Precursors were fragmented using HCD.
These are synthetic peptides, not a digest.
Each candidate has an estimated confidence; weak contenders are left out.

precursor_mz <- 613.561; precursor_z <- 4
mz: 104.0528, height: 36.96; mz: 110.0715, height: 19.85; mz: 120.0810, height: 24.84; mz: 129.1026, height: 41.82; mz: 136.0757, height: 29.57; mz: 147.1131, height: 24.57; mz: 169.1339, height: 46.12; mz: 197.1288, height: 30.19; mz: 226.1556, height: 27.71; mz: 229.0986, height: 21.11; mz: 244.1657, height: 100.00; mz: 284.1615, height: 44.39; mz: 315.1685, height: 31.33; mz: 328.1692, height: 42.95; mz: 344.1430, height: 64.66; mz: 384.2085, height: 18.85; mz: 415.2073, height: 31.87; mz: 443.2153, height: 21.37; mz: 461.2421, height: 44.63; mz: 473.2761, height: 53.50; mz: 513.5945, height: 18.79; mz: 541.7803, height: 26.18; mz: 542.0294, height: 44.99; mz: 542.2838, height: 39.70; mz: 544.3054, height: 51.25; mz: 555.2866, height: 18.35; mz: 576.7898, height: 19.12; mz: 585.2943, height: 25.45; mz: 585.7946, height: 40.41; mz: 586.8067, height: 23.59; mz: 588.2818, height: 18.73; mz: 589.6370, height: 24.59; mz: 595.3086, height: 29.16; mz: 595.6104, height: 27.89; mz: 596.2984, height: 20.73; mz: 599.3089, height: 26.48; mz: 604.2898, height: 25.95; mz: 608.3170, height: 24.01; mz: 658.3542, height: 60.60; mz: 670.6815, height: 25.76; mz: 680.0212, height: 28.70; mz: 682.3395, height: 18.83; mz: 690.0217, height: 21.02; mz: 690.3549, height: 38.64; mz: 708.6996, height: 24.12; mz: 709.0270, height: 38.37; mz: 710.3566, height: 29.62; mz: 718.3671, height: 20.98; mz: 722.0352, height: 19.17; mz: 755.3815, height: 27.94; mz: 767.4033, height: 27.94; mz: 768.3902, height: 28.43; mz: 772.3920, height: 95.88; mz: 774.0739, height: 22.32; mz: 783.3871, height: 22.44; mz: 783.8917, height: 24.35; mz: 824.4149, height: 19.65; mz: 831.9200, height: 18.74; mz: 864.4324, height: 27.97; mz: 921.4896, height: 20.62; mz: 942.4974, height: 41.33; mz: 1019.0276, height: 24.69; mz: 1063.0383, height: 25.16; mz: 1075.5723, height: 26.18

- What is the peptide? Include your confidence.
  MPVSPAGSHKQQNFGLNNATQPK [99%]

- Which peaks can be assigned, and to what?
  104.0528 = immonium M, 110.0715 = immonium H, 120.0810 = immonium F, 129.1026 = y1-H2O+, 147.1131 = y1+, 226.1556 = y2-H2O+, 229.0986 = b2+, 244.1657 = y2+, 284.1615 = internal-PVS, 328.1692 = b3+, 415.2073 = b4+, 473.2761 = y4+, 544.3054 = y5+, 658.3542 = y6+, 708.6996 = y20+++, 755.3815 = b14++, 772.3920 = y7+, 774.0739 = y22+++, 783.8917 = b15++, 831.9200 = b16-NH3++, 942.4974 = y9+, 1019.0276 = y19++

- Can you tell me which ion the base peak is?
  m/z 244.1657 is assigned as y2+, that is, the last 2 residues (PK), charge 1+.

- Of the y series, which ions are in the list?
  y1, y2, y4, y5, y6, y7, y9, y19, y20 and y22.

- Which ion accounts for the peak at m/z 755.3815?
  The signal at m/z 755.3815 is annotated b14++: the first 14 residues (MPVSPAGSHKQQNF), charge 2+.

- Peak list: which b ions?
  b2, b3, b4, b14 and b15.